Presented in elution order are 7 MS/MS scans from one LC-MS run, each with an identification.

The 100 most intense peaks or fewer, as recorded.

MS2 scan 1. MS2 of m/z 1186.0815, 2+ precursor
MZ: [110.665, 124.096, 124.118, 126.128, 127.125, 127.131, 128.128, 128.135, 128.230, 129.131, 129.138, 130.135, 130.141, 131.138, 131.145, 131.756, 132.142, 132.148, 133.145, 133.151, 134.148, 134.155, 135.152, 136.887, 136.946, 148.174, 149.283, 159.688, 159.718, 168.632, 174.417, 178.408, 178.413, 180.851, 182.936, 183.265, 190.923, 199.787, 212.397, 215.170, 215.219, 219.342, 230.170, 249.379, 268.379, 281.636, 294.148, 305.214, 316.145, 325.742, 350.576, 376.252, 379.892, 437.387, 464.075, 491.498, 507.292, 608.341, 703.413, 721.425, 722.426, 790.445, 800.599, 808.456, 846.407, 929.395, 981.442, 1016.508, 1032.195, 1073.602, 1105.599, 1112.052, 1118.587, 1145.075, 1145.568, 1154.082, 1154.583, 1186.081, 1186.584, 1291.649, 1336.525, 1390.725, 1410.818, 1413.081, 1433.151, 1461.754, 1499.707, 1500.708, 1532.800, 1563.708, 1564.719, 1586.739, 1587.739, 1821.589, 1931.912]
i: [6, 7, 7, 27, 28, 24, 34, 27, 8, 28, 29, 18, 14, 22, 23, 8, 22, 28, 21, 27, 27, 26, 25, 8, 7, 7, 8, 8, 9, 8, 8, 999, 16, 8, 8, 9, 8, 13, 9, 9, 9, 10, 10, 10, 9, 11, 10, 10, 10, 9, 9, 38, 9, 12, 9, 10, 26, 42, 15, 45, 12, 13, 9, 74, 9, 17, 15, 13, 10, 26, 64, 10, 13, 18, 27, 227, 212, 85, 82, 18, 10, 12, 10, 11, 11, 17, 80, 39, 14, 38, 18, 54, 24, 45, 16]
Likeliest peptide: [TMTpro]-AMTLSPQEEVAAGQM[Oxidation]ASSSR
Reliability: 90%
Backbone bonds with an ion: 9 of 19
Protein match: Transforming acidic coiled-coil-containing protein 3 (TACC3, Q9Y6A5)
Observed mass: 2370.148 Da
Order taken from the database: P6-E9, G13-R20
Labelled peaks: p-CH4SO++ 1154.082, p-CH4SO++ isotope 1154.583, p++ 1186.081, p++ isotope 1186.584, y15-CH4SO 1499.707, b5 808.456, y16-CH4SO 1586.739, b4 721.425, b3 608.341, y15-CH4SO isotope 1500.708, b1 376.252, y15 1563.708, tag reporter 128.128, tag reporter 129.138, tag reporter 132.148, tag reporter 129.131, tag reporter 127.125, tag reporter 133.151, tag reporter 134.148, tag reporter 126.128, tag reporter 128.135, b2 507.292, tag reporter 134.155, tag reporter 135.152, y16-CH4SO isotope 1587.739, tag reporter 127.131, tag reporter 131.145, tag reporter 131.138, tag reporter 132.142, tag reporter 133.145, tag reporter 130.135, y15 isotope 1564.719, b9 1291.649, b11 1461.754, y19-CH4SO 1931.912, y10 981.442, b4-H2O 703.413, tag reporter 130.141, b12 1532.800, y11-CH4SO 1016.508, b5-H2O 790.445, b10 1390.725, b4 isotope 722.426, whole tag 305.214, y9-CH4SO 846.407

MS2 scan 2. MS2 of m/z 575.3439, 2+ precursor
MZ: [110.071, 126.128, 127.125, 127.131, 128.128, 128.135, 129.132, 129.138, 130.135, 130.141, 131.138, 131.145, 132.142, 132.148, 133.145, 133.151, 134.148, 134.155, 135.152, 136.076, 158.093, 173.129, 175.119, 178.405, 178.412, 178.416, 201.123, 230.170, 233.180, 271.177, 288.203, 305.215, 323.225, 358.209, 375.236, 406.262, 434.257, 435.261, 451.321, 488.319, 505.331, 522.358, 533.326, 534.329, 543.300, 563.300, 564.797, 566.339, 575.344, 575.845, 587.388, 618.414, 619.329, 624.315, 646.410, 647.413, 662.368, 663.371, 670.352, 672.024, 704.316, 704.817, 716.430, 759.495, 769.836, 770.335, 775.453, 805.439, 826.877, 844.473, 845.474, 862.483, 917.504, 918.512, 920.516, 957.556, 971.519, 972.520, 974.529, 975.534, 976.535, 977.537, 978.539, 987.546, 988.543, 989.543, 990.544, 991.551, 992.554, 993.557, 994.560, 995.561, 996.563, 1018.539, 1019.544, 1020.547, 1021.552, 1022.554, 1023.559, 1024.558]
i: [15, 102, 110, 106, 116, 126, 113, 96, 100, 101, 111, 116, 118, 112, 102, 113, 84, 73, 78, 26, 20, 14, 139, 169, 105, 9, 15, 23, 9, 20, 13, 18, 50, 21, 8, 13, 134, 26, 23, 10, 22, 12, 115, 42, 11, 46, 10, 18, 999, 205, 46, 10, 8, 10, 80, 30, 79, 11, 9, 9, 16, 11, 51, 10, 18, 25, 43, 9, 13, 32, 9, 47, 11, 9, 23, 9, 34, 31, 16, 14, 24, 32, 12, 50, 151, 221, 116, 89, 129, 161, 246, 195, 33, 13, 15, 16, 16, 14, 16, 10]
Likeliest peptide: [TMTpro]-EEVLSLR
Reliability: 99%
Backbone bonds with an ion: 6 of 6
Protein match: Conserved oligomeric Golgi complex subunit 2 (COG2, Q14746)
Observed mass: 1148.673 Da
Order taken from the database: none
Labelled peaks: p++ 575.344, p++ isotope 575.845, y1 175.119, b1 434.257, tag reporter 128.135, tag reporter 132.142, tag reporter 128.128, tag reporter 131.145, tag reporter 129.132, tag reporter 133.151, tag reporter 132.148, tag reporter 131.138, tag reporter 127.125, tag reporter 127.131, tag reporter 133.145, tag reporter 126.128, tag reporter 130.141, tag reporter 130.135, tag reporter 129.138, tag reporter 134.148, b3 662.368, tag reporter 135.152, tag reporter 134.155, y6 716.430, b5 862.483, y5 587.388, b2 563.300, b4 775.453, b5-H2O 844.473, b1 isotope 435.261, y3-NH3 358.209, y1-NH3 158.093, y2-NH3 271.177, whole tag 305.215, p-H2O++ 566.339, a1 406.262, y2 288.203, b3 isotope 663.371, y4 488.319, b6-H2O 957.556, b5-H2O isotope 845.474, y3 375.236

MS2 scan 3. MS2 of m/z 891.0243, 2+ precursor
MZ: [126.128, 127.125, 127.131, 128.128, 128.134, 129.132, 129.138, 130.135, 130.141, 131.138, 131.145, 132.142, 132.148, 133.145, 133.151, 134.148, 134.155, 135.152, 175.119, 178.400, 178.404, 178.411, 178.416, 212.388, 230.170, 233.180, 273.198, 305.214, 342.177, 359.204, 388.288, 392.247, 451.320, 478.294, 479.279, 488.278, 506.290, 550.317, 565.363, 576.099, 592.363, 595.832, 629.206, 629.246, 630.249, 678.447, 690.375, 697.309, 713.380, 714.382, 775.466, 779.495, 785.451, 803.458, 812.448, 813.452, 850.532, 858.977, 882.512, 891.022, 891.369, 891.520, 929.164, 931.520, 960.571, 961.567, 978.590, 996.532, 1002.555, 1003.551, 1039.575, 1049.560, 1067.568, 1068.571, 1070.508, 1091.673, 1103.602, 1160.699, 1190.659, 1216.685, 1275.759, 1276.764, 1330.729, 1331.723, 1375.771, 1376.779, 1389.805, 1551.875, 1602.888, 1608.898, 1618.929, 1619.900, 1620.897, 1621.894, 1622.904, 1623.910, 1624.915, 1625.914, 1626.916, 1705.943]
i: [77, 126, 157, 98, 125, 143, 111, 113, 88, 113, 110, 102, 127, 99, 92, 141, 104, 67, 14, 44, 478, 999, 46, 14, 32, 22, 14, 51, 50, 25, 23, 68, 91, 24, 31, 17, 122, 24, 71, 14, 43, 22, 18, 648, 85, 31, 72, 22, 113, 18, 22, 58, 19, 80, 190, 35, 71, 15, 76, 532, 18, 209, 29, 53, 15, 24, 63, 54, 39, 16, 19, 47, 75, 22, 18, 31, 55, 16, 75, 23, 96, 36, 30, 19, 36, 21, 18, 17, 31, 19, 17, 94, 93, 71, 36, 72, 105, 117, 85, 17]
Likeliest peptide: [TMTpro]-SNPSIQATLNK[TMTpro]
Reliability: 99%
Backbone bonds with an ion: 9 of 10
Protein match: CREB-regulated transcription coactivator 3 (CRTC3, Q6UUV7)
Observed mass: 1780.034 Da
Order taken from the database: P3-S4
Labelled peaks: p++ 891.022, p++ isotope 891.520, tag reporter 127.131, tag reporter 129.132, tag reporter 134.148, tag reporter 132.148, tag reporter 127.125, tag reporter 128.134, b2 506.290, tag reporter 131.138, tag reporter 130.135, tag reporter 129.138, tag reporter 131.145, tag reporter 134.155, tag reporter 132.142, tag reporter 133.145, tag reporter 128.128, y9 1275.759, tag reporter 133.151, y1 451.320, tag reporter 130.141, b5 803.458, tag reporter 126.128, p-NH3++ 882.512, b4 690.375, y2 565.363, y5 850.532, b1 392.247, tag reporter 135.152, y6 978.590, y4 779.495, b8 1103.602, b6 931.520, whole tag 305.214, b7 1002.555, y9 isotope 1276.764, y3 678.447, y7 1091.673, b10 1330.729, y6-NH3 961.567, a2 478.294, b9 1216.685, a5 775.466, b5-H2O 785.451, b10 isotope 1331.723, y10 1389.805, b2-H2O 488.278, b7 isotope 1003.551, y8-H2O 1160.699, y6-H2O 960.571

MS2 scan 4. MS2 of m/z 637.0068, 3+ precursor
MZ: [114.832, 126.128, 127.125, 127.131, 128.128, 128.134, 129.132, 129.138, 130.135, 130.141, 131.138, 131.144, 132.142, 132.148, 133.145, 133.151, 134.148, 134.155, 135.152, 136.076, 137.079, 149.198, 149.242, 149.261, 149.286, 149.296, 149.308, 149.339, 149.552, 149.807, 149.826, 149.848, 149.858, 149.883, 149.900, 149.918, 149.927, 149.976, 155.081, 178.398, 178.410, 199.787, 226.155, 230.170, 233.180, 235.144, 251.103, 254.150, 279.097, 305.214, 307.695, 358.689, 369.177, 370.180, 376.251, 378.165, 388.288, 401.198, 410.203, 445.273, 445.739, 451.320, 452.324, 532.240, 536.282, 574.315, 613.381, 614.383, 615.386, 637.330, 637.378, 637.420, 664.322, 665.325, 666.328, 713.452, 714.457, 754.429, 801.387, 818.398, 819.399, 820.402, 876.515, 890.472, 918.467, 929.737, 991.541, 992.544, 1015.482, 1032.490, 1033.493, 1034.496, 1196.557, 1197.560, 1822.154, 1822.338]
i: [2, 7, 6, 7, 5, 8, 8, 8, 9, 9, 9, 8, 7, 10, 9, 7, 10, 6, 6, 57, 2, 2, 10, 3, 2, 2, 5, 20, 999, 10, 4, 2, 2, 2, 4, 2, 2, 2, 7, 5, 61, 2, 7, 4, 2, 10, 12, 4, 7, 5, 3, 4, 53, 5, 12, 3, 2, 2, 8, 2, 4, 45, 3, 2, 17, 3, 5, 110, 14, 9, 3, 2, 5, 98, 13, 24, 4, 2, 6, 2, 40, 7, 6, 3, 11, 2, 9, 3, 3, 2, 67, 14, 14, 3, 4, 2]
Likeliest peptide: [TMTpro]-AC[Carbamidomethyl]EPGVDYVYK[TMTpro]
Reliability: 99%
Backbone bonds with an ion: 10 of 10
Observed mass: 1907.999 Da
Order taken from the database: none
Labelled peaks: y2 614.383, b3 665.325, b7 1033.493, Imm-Y 136.076, PGVD internal 369.177, y1 451.320, b5 819.399, y3 713.452, b2 536.282, y2 isotope 615.386, b7 isotope 1034.496, b8 1196.557, b3 isotope 666.328, b1 376.251, b6 918.467, tag reporter 134.148, tag reporter 132.148, y5 991.541, tag reporter 130.135, tag reporter 130.141, tag reporter 133.145, tag reporter 131.138, tag reporter 131.144, tag reporter 129.138, tag reporter 128.134, tag reporter 129.132, tag reporter 126.128, tag reporter 133.151, tag reporter 127.131, tag reporter 132.142, b5 isotope 820.402, tag reporter 135.152, tag reporter 127.125, tag reporter 134.155, b5-H2O 801.387, y4 876.515, PGVD internal isotope 370.180, whole tag 305.214, tag reporter 128.128, y3 isotope 714.457, PGV internal 254.150, y1 isotope 452.324, a6 890.472, y5 isotope 992.544, y2++ 307.695, y7++ 574.315, VDY internal 378.165, b7-H2O 1015.482, b8 isotope 1197.560, Imm-Y isotope 137.079, PGVDY internal 532.240

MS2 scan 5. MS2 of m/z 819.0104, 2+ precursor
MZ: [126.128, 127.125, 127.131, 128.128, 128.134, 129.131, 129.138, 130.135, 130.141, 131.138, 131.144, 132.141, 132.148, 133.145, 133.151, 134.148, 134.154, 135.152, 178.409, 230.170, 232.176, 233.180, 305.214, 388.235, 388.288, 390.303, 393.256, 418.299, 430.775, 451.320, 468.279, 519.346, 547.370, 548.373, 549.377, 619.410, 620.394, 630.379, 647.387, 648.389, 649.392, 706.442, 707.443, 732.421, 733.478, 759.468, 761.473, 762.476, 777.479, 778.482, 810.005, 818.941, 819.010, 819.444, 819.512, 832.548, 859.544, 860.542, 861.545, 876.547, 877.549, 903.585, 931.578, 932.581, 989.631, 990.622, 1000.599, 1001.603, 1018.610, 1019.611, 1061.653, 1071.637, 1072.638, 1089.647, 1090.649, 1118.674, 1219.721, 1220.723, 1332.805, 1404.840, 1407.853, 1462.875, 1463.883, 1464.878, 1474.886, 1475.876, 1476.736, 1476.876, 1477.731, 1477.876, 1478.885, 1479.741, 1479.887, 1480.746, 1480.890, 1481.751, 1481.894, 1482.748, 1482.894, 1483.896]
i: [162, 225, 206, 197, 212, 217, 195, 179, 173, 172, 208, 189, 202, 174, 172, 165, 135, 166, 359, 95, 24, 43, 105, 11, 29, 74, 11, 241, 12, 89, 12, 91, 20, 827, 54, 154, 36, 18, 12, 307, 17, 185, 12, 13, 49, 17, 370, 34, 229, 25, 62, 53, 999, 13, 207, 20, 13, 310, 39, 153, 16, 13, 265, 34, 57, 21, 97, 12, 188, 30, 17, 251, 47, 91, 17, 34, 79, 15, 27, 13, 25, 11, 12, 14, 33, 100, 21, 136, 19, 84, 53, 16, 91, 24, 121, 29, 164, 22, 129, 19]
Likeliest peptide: [TMTpro]-LTEIVASAPK[TMTpro]
Reliability: 99%
Backbone bonds with an ion: 9 of 9
Protein match: Ribosome quality control complex subunit NEMF (NEMF, O60524)
Observed mass: 1636.006 Da
Order taken from the database: none
Labelled peaks: p++ 819.010, y2 548.373, b4 761.473, b5 860.542, b3 648.389, b6 931.578, b8-H2O 1071.637, b1 418.299, y5 777.479, tag reporter 127.125, tag reporter 129.131, tag reporter 128.134, tag reporter 131.144, p++ isotope 819.512, tag reporter 127.131, tag reporter 132.148, tag reporter 128.128, tag reporter 129.138, tag reporter 132.141, b7 1018.610, y4 706.442, tag reporter 130.135, tag reporter 133.145, tag reporter 130.141, tag reporter 133.151, tag reporter 131.138, tag reporter 135.152, tag reporter 134.148, tag reporter 126.128, y3 619.410, y6 876.547, tag reporter 134.154, whole tag 305.214, b7-H2O 1000.599, b8 1089.647, b2 519.346, y1 451.320, y9 1219.721, a1 390.303, p-H2O++ 810.005, y7 989.631, y2 isotope 549.377, a4 733.478, b8-H2O isotope 1072.638, b5 isotope 861.545, a3 620.394, y8 1118.674, b4 isotope 762.476, b6 isotope 932.581, b7 isotope 1019.611, y5 isotope 778.482, a7 990.622, a5 832.548, b3-H2O 630.379, b3 isotope 649.392, b8 isotope 1090.649, a8 1061.653, y5-H2O 759.468, y6 isotope 877.549, y9 isotope 1220.723, a6 903.585, b7-H2O isotope 1001.603, y4 isotope 707.443

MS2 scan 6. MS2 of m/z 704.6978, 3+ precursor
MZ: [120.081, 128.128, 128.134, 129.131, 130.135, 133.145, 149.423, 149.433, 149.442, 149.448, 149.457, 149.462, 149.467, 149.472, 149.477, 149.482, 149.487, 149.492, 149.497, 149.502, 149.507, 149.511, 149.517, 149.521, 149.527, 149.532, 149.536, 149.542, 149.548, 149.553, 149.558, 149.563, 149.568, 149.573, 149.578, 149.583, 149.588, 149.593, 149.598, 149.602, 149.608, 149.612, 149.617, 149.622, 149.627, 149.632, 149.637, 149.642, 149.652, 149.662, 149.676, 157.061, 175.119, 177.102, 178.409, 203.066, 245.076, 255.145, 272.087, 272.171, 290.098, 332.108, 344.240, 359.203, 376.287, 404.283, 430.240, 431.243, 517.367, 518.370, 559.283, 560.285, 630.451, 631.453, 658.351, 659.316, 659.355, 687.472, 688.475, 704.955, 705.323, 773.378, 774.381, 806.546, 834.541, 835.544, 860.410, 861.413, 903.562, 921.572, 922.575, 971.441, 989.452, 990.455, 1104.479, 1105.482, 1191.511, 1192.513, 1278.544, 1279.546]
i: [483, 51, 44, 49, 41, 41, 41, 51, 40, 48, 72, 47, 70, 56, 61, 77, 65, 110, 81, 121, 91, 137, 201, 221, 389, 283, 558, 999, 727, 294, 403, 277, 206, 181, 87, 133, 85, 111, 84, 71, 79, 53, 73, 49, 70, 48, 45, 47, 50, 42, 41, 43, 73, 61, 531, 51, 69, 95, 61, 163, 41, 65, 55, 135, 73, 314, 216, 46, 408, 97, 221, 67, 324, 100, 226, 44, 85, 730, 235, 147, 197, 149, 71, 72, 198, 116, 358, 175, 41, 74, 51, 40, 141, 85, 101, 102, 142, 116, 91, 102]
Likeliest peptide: [TMTpro]-VLLGFSSDESDVEASPR
Reliability: 99%
Backbone bonds with an ion: 16 of 16
Protein match: Inner nuclear membrane protein Man1 (LEMD3, Q9Y2U8)
Observed mass: 2111.072 Da
Order taken from the database: none
Labelled peaks: b4 687.472, Imm-F 120.081, b2 517.367, y8 860.410, b3 630.451, b1 404.283, b4 isotope 688.475, y6 658.351, y5 559.283, y4 430.240, b5 834.541, y8 isotope 861.413, y2 272.171, y7 773.378, y11 1191.511, y9 989.452, y3 359.203, y11 isotope 1192.513, b5 isotope 835.544, y10 isotope 1105.482, y12 isotope 1279.546, y10 1104.479, b3 isotope 631.453, b2 isotope 518.370, y2-NH3 255.145, y12 1278.544, y6 isotope 659.355, y9 isotope 990.455, b6 921.572, y1 175.119, a1 376.287, a5 806.546, y7 isotope 774.381, y5 isotope 560.285, SDE internal 332.108, SSD-H2O internal 272.087, tag reporter 128.128, b6 isotope 922.575, tag reporter 129.131, y4 isotope 431.243, tag reporter 128.134, tag reporter 130.135, b6-H2O 903.562, tag reporter 133.145, SSD internal 290.098, y9-H2O 971.441

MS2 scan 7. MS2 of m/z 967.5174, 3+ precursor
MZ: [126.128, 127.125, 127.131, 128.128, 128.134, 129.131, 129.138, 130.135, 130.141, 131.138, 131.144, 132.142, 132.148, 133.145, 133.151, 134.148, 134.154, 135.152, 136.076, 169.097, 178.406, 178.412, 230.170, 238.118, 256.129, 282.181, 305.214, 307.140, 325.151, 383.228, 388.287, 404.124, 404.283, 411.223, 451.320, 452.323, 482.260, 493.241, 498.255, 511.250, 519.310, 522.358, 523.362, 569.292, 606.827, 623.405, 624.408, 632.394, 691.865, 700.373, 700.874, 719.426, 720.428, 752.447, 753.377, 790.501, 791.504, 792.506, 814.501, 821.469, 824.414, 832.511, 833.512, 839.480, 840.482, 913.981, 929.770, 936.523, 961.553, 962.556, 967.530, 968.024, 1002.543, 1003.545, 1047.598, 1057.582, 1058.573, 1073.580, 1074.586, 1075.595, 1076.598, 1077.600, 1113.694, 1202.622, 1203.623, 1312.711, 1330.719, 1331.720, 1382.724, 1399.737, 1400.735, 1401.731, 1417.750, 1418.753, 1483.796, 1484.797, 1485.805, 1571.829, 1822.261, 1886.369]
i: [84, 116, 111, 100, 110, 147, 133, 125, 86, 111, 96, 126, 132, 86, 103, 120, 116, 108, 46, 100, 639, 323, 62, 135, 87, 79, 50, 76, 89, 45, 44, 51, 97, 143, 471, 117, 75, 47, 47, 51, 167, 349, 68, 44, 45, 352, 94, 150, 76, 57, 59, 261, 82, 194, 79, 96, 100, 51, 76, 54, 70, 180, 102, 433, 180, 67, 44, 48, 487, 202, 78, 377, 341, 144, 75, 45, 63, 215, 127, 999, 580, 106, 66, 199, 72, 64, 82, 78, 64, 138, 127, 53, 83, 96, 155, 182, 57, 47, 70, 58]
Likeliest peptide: [TMTpro]-VDISLENPGTSPALEAYSETAK[TMTpro]
Reliability: 99%
Backbone bonds with an ion: 17 of 21
Protein match: Integrin alpha-2 (ITGA2, P17301)
Observed mass: 2899.530 Da
Order taken from the database: P8-T10, P12-L14
Labelled peaks: b7 1075.595, b7 isotope 1076.598, b6 961.553, y1 451.320, y5 839.480, y3 623.405, y2 522.358, y6 1002.543, b4 719.426, y7 1073.580, b6 isotope 962.556, y8 1202.622, y4 752.447, y11 isotope 1484.797, y5 isotope 840.482, b5 832.511, b2 519.310, y11 1483.796, b3 632.394, tag reporter 129.131, y6 isotope 1003.545, PALE internal 411.223, b11-H2O 1399.737, PGT-H2O internal 238.118, tag reporter 129.138, tag reporter 132.148, b11-H2O isotope 1400.735, y7 isotope 1074.586, tag reporter 132.142, tag reporter 130.135, tag reporter 134.148, y1 isotope 452.323, tag reporter 127.125, tag reporter 134.154, tag reporter 131.138, tag reporter 127.131, tag reporter 128.134, tag reporter 135.152, b7 2nd isotope 1077.600, tag reporter 133.151, b5 isotope 833.512, PA internal 169.097, tag reporter 128.128, b1 404.283, b11 isotope 1418.753, tag reporter 131.144, y3 isotope 624.408, PGT internal 256.129, tag reporter 133.145, tag reporter 130.141, tag reporter 126.128, b11 1417.750, b10 1330.719, b4 isotope 720.428, PAL internal 282.181, b10 isotope 1331.720, b5-H2O 814.501, a7 1047.598, PALEA internal 482.260, y8 isotope 1203.623, y2 isotope 523.362, b10-H2O 1312.711, b7-NH3 1058.573, y11 2nd isotope 1485.805, y5-H2O 821.469, b11-H2O 2nd isotope 1401.731, PGTSPA internal 511.250, whole tag 305.214, Imm-Y 136.076, b7-H2O 1057.582

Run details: Material from Homo sapiens was analysed. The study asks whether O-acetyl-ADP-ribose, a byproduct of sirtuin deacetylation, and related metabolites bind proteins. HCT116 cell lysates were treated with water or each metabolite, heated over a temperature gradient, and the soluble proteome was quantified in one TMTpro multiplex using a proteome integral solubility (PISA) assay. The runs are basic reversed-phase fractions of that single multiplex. The sample: strain: HCT116; material: cell lysate; extract: soluble fraction after 48-58 °C heat gradient; multiplexed treatments: water control, O-acetyl-ADP-ribose, ADP-ribose, nicotinamide, NAD, AMP (1 mM each). For digestion, trypsin was used. Instrument = Orbitrap Fusion Lumos; fragmentation = HCD.